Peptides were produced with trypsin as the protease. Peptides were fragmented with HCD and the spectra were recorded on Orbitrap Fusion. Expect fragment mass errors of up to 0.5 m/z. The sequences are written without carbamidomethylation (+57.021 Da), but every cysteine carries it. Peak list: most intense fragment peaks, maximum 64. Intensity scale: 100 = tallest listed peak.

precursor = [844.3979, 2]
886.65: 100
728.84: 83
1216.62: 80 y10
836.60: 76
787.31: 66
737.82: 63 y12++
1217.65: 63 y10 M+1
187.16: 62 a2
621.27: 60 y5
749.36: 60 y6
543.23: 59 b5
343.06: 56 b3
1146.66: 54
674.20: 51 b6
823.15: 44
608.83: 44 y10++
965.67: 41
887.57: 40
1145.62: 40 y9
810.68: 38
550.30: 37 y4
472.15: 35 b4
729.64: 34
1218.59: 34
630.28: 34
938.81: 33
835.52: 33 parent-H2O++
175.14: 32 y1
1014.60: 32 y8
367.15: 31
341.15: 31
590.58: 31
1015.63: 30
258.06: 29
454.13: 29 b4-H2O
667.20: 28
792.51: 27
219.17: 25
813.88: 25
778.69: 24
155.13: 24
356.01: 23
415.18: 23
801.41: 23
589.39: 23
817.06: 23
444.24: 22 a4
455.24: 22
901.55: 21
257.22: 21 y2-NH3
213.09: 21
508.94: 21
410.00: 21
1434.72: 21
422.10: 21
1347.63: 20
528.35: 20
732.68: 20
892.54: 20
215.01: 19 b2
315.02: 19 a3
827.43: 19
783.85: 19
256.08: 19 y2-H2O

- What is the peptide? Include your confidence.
  DVQEAMQHQAEFVR, 99%

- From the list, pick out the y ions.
  y1, y4, y5, y6, y8, y9, y10 and y12.

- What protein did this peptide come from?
  Granule-associated 20 kDa protein (gap20, Q8GPL9), residues 83 to 96 (shared; other genes: 1).